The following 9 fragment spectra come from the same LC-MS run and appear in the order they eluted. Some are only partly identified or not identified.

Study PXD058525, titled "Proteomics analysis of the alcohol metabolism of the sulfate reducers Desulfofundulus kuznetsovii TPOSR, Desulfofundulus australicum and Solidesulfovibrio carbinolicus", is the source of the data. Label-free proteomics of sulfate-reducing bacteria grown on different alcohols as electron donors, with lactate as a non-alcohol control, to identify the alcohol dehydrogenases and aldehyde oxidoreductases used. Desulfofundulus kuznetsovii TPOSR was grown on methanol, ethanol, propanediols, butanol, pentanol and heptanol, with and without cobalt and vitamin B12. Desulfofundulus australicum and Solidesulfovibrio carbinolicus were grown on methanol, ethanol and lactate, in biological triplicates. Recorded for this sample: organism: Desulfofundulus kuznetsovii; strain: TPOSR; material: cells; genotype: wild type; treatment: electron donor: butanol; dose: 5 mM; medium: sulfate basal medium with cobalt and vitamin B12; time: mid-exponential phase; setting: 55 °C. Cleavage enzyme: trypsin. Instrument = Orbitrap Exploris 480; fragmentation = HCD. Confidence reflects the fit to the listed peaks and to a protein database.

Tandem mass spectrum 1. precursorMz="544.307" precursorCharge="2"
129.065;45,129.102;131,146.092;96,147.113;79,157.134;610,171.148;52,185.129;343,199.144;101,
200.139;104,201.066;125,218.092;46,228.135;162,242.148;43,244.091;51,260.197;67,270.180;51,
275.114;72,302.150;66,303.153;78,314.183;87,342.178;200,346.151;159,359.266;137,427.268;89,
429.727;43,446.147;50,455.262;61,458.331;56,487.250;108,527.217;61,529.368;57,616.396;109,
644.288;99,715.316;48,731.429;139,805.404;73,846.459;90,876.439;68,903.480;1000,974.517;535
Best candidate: LAGDDSAVVLK [fairly high, 90%]
Marked peaks:
internal-AG: 129.065
y1-H2O: 129.102
y1: 147.113
a2: 157.134
internal-VV-CO: 171.148
b2: 185.129
internal-VV: 199.144
b3: 242.148
internal-AGD: 244.091
y2: 260.197
internal-AVV: 270.180
y3: 359.266
y4: 458.331
y5: 529.368
y6: 616.396
y7: 731.429
y8: 846.459
y9: 903.480
y10: 974.517

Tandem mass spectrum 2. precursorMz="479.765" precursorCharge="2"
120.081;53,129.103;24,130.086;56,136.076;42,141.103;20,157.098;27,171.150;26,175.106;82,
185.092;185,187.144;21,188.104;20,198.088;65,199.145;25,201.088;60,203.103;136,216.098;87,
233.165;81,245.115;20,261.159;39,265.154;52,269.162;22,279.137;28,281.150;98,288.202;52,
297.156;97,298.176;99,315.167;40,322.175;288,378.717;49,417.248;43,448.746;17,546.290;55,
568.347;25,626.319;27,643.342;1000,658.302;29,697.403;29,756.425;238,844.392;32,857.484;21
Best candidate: TTLPEELR [fairly high, 95%]
Marked peaks:
a2: 175.106
b2-H2O: 185.092
b2: 203.103
y2: 288.202
b3-H2O: 298.176
y5++: 322.175
y6++: 378.717
y3: 417.248
y4: 546.290
y5-NH3: 626.319
y5: 643.342
y6: 756.425
y7: 857.484

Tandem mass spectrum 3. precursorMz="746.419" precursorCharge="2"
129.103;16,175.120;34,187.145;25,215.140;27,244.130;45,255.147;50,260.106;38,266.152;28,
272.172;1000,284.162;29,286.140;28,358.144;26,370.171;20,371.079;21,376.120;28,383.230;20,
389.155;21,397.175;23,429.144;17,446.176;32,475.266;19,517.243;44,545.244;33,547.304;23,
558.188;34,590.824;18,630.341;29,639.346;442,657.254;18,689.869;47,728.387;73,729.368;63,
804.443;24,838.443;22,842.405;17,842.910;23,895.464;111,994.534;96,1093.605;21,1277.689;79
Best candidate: ITPSVVGFTKTGER [fairly high, 90%]
Marked peaks:
y1: 175.120
a2: 187.145
b2: 215.140
internal-PSV-H2O: 266.152
internal-PSV: 284.162
internal-TPS: 286.140
internal-PSVV: 383.230
y10++: 547.304
y11++: 590.824
y12-H2O++: 630.341
y12++: 639.346
y13++: 689.869
y7: 838.443
y8: 895.464
y9: 994.534
y10: 1093.605
y12: 1277.689

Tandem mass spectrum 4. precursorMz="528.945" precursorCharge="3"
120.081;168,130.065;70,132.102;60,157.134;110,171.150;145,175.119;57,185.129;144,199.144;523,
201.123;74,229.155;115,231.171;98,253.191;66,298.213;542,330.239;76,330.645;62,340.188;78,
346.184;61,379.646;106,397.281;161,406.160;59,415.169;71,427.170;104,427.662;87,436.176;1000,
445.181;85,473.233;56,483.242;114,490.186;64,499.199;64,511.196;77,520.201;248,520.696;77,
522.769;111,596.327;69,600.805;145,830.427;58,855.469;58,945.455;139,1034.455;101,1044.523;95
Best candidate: IAAEGVVDAYIHGGGR [high, 99%]
Marked peaks:
a2: 157.134
y1: 175.119
b2: 185.129
y4: 346.184
y9++: 473.233
y5: 483.242
y10++: 522.769
y6: 596.327
y12++: 600.805
y8: 830.427
y9: 945.455
y10: 1044.523

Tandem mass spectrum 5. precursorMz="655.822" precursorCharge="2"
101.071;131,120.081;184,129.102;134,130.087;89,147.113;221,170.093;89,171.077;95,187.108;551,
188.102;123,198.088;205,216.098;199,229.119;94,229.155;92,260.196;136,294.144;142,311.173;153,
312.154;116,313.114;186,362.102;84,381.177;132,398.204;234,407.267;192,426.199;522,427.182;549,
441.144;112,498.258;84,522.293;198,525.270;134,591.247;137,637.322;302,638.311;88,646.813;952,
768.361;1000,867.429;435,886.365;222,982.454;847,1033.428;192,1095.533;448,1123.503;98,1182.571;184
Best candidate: QSIDVMDDFLK [high, 99%]
Source protein: Uncharacterized protein (SAMN02745219_03056, A0A1M6L4V5)
Residues: 84-94
Marked peaks:
a1: 101.071
imm F: 120.081
y1-H2O: 129.102
y1-NH3: 130.087
y1: 147.113
a2: 188.102
b2-H2O: 198.088
b2: 216.098
internal-ID: 229.119
y2: 260.196
b3-H2O: 311.173
b3-NH3: 312.154
internal-MDD: 362.102
y3: 407.267
b4-H2O: 426.199
b4-NH3: 427.182
y4: 522.293
b5-H2O: 525.270
y5: 637.322
p-H2O++: 646.813
y6: 768.361
y7: 867.429
b8-H2O: 886.365
y8: 982.454
b9-H2O: 1033.428
y9: 1095.533
y10: 1182.571

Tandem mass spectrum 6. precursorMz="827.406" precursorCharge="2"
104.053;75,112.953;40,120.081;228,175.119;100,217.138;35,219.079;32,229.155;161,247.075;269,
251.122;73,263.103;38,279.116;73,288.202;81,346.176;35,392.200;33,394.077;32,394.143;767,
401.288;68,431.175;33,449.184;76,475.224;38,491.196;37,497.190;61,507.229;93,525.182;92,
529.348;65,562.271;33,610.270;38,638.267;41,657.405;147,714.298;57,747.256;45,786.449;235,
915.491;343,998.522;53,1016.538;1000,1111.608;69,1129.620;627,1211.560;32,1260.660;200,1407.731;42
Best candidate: MDFMLTEEQQLLR [high, 99%]
Source protein: Acyl-CoA dehydrogenase (SAMN02745219_03186, A0A1M6LLM1)
Residues: 1-13
Marked peaks:
imm M: 104.053
imm F: 120.081
y1: 175.119
a2: 219.079
b2: 247.075
internal-FM-CO: 251.122
internal-DF: 263.103
internal-FM: 279.116
y2: 288.202
internal-FML: 392.200
b3: 394.143
y3: 401.288
internal-MLTE: 475.224
a4: 497.190
internal-DFML: 507.229
b4: 525.182
y4: 529.348
a5: 610.270
b5: 638.267
y5: 657.405
y6: 786.449
y7: 915.491
y8-H2O: 998.522
y8: 1016.538
y9-H2O: 1111.608
y9: 1129.620
y10: 1260.660
y11: 1407.731

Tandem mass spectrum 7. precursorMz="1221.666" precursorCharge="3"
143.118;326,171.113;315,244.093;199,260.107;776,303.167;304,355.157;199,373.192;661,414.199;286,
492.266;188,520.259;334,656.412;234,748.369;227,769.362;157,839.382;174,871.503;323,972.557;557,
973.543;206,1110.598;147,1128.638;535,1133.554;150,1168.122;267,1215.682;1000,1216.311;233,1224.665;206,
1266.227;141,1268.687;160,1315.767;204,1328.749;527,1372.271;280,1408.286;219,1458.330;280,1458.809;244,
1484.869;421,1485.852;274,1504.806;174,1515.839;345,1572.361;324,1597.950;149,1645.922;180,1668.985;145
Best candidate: MQLFLDTANVEEIKKAYALGVISGVTTNPSLIAR [fairly high, 90%]
Source protein: Probable transaldolase (tal, A0A1M6KCQ2)
Residues: 1-34
Marked peaks:
internal-LG-CO: 143.118
internal-LG: 171.113
b2: 260.107
b3: 373.192
internal-ANVE: 414.199
a4: 492.266
b4: 520.259
y6: 656.412
b6: 748.369
y8: 871.503
y9: 972.557
y11: 1128.638
b10: 1133.554
b21++: 1168.122
y12: 1215.682
b22++: 1224.665
y13: 1328.749
y26++: 1372.271
y28++: 1458.330
y15: 1484.869
y29++: 1515.839
y30++: 1572.361
y16: 1597.950
y31++: 1645.922
y17: 1668.985

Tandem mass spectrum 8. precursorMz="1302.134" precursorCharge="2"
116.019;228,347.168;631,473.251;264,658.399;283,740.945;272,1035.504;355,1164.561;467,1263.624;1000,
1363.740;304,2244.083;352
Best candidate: GEVAGIEEDGGNLVVEFDDVLVGDR [low, 60%]
Marked peaks:
y3: 347.168
y6: 658.399
y9: 1035.504
y10: 1164.561
y11: 1263.624

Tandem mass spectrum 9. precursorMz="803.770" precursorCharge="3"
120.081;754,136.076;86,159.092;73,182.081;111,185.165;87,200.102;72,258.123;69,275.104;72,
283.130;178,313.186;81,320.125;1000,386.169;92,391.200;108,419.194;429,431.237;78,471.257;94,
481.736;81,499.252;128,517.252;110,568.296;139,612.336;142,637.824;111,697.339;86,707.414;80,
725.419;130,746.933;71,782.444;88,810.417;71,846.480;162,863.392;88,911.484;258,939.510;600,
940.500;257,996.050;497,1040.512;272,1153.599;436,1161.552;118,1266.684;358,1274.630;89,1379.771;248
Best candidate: DGFVIGEGAAILILETLEHAQGR [high, 99%]
Source protein: 3-oxoacyl-[acyl-carrier-protein] synthase 2 (SAMN02745219_01232, A0A1M6EKQ5)
Residues: 227-249
Marked peaks:
imm F: 120.081
internal-AQ: 200.102
internal-GAAI: 313.186
b3: 320.125
a4: 391.200
b4: 419.194
y4: 431.237
y5: 568.296
y6: 697.339
y13++: 746.933
y14++: 782.444
y7: 810.417
y16++: 846.480
y18++: 939.510
y19++: 996.050
y9: 1040.512
y10: 1153.599
y11: 1266.684
y12: 1379.771